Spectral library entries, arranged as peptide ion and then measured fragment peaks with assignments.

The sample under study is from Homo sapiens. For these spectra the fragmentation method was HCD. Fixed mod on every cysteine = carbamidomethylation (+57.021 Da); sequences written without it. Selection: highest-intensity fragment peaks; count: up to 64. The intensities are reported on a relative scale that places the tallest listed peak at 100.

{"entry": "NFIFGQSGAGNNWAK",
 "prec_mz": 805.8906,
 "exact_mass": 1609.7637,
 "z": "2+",
 "masses": [375.20, 262.12, 234.12, 1236.58, 1089.51, 904.43, 817.40, 120.08, 689.34, 1349.67, 233.17, 1015.47, 1072.48, 1219.56, 218.15, 316.17, 217.10, 261.16, 760.38, 358.18, 357.19, 404.23, 1032.49, 518.27, 147.11, 1073.47, 347.21, 333.16, 175.09, 632.32, 130.07, 522.27, 1218.57, 887.40, 958.28, 507.75, 1071.50, 534.27, 129.10, 619.30, 330.18, 1054.47, 1002.41, 886.42, 1246.56, 175.12, 672.31, 420.19, 618.80, 1105.32, 505.24, 798.32, 130.09, 800.36, 222.12, 562.27, 358.14, 872.37, 335.21, 741.29, 833.37, 402.18, 1253.40, 245.09],
 "heights": [100, 96, 86, 71, 65, 49, 33, 23, 22, 15, 12, 12, 11, 11, 10, 10, 9, 9, 9, 9, 9, 8, 7, 7, 6, 6, 6, 5, 5, 5, 5, 4, 4, 4, 4, 4, 4, 3, 3, 3, 3, 3, 3, 3, 3, 3, 3, 3, 3, 3, 2, 2, 2, 2, 2, 2, 2, 1, 1, 1, 1, 1, 1, 1],
 "annotation": ["b_3", "b_2", "a_2", "y_12", "y_11", "y_9", "y_8", "immonium F", "y_6", "y_13", "FI-CO internal", "y_10-NH3", "y_11-NH3", "y_12-NH3", "y_2", "", "", "FI internal", "y_7", "b_3-NH3", "b_3-H2O", "y_3", "y_10", "y_4", "y_1", "", "a_3", "FGQ internal", "", "y_5", "", "b_4", "y_12-H2O", "y_9-NH3", "", "y_10-H2O++", "y_11-H2O", "", "y_1-H2O", "y_12++ isotope", "", "", "", "y_9-H2O", "", "", "y_6-NH3", "FGQS internal", "y_12++", "", "b_4-NH3", "", "y_1-NH3", "y_8-NH3", "", "b_5-NH3", "", "", "", "", "", "", "", "b_2-NH3"]}
Confidence: 99%

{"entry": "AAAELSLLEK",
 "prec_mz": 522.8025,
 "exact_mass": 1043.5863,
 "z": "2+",
 "masses": [702.44, 143.08, 115.09, 589.36, 902.52, 831.49, 201.09, 389.24, 214.12, 173.09, 258.15, 169.10, 276.16, 129.10, 201.12, 147.11, 813.47, 502.33, 120.08, 296.20, 425.24, 301.06, 130.09, 314.21, 169.13, 443.26, 243.13, 300.06, 155.08, 240.14, 314.17, 538.32, 383.19, 973.56, 719.93, 343.16, 272.13, 302.06, 299.06, 514.29, 496.28, 173.13, 175.12, 315.17, 312.16, 556.33, 141.10, 217.14, 397.25, 199.18, 149.05, 282.05, 407.23, 283.05, 427.30, 751.93, 684.43, 463.81, 481.82, 347.98, 254.15, 884.52, 280.13, 609.36],
 "heights": [100, 89, 73, 69, 65, 44, 43, 36, 28, 27, 24, 23, 21, 21, 21, 19, 19, 18, 16, 15, 12, 12, 12, 11, 11, 11, 10, 10, 10, 9, 9, 9, 9, 9, 8, 8, 7, 7, 7, 7, 7, 7, 6, 6, 5, 4, 3, 3, 3, 3, 3, 3, 3, 3, 3, 3, 3, 3, 3, 3, 2, 2, 2, 2],
 "annotation": ["y_6", "b_2", "a_2", "y_5", "y_8", "y_7", "AE internal", "y_3", "b_3", "AE-CO internal", "y_2-H2O", "", "y_2", "y_1-H2O", "LS internal", "y_1", "y_7-H2O", "y_4", "", "LSL-H2O internal", "", "", "y_1-NH3", "LSL internal", "", "y_8-NH3++", "EL internal", "", "", "", "AEL internal", "", "", "y_9", "", "b_4", "AAE internal", "", "", "precursor-NH3++", "", "LS-CO internal", "", "a_4", "", "", "", "", "", "", "", "", "", "", "LSLL internal", "", "y_6-H2O", "", "", "", "", "y_8-H2O", "", ""]}
Confidence: 99%

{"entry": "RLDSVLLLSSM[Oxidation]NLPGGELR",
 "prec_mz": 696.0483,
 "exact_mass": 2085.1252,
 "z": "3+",
 "masses": [628.34, 797.49, 684.40, 910.57, 855.47, 314.67, 997.60, 741.42, 288.20, 729.90, 305.99, 549.23, 531.29, 571.32, 337.02, 455.79, 1176.58, 496.99, 399.25, 1089.54, 313.02, 284.01, 882.58, 262.08, 436.15, 1066.63, 1345.69, 349.12, 175.12, 1112.58, 938.50, 611.31, 979.60, 1084.63, 769.49, 385.22, 136.08, 521.99, 235.07, 1458.76, 213.99, 120.08, 199.18, 304.99, 1002.49, 518.97, 499.81, 217.06, 521.24, 1025.55, 656.41, 698.40, 478.97, 697.91, 673.34, 342.70, 825.47, 610.33, 129.10, 375.17, 532.21, 930.42, 304.09, 417.18],
 "heights": [100, 38, 23, 23, 13, 12, 9, 8, 7, 7, 7, 6, 6, 6, 5, 5, 4, 4, 4, 4, 4, 4, 4, 4, 4, 4, 4, 4, 4, 3, 3, 3, 3, 2, 2, 2, 2, 2, 2, 2, 2, 2, 2, 2, 1, 1, 1, 1, 1, 1, 1, 1, 1, 1, 1, 1, 1, 1, 1, 1, 1, 1, 1, 1],
 "annotation": ["y_6", "b_7", "b_6", "b_8", "y_8", "y_6++", "b_9", "y_7", "y_2", "b_13++", "", "", "y_5", "b_5", "", "b_8++", "y_11", "", "b_7++", "y_10", "", "", "a_8", "M[Oxidation]N internal", "SSM[Oxidation]N internal", "b_10-H2O", "b_12", "SM[Oxidation]N internal", "y_1", "", "y_9-CH4SO", "y_6-NH3", "b_9-H2O", "b_10", "a_7", "b_3", "", "", "SM[Oxidation] internal", "", "", "", "", "", "y_9", "", "", "SM[Oxidation]-H2O internal", "", "", "a_6", "", "", "", "", "b_6++", "", "y_6-H2O", "", "M[Oxidation]NL internal", "", "", "", ""]}
Confidence: 99%

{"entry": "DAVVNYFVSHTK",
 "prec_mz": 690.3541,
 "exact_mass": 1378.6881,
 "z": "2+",
 "masses": [286.14, 995.50, 1094.57, 187.07, 881.45, 548.29, 681.85, 157.13, 718.39, 597.82, 547.79, 185.17, 597.32, 385.21, 830.40, 185.13, 563.32, 931.43, 472.25, 571.32, 681.35, 945.44, 136.08, 870.43, 258.14, 159.08, 129.10, 608.98, 213.16, 241.12, 724.32, 377.21, 147.11, 662.31, 248.16, 830.89, 403.06, 130.09, 214.12, 313.03, 748.36, 588.81, 922.43, 561.79, 936.45, 1159.90, 465.20, 845.76, 276.17, 120.08, 454.24, 476.28, 855.92, 1194.62, 692.09, 792.36, 498.75, 498.25, 400.18, 870.17, 720.41, 286.17, 171.15, 213.09],
 "heights": [100, 82, 61, 50, 35, 31, 31, 30, 29, 28, 28, 27, 27, 26, 23, 23, 23, 23, 22, 16, 16, 14, 14, 14, 13, 13, 13, 12, 12, 12, 10, 10, 10, 10, 9, 6, 6, 5, 5, 5, 5, 5, 5, 5, 5, 5, 4, 4, 4, 4, 4, 4, 4, 4, 4, 4, 4, 4, 4, 3, 3, 3, 3, 3],
 "annotation": ["b_3", "", "y_9", "b_2", "y_7", "y_9++ isotope", "precursor-NH3++", "", "y_6", "y_10++ isotope", "y_9++", "", "y_10++", "b_4", "", "", "", "", "y_4", "y_5", "precursor-H2O++", "", "immonium Y", "", "a_3", "a_2", "y_1-H2O", "", "", "", "", "", "y_1", "b_6", "y_2", "", "", "y_1-NH3", "VN internal", "", "", "y_10-NH3++", "", "", "", "", "", "", "", "immonium F", "y_4-H2O", "", "", "", "", "b_7-NH3", "y_8++ isotope", "y_8++", "", "", "", "", "", ""]}
Confidence: 99%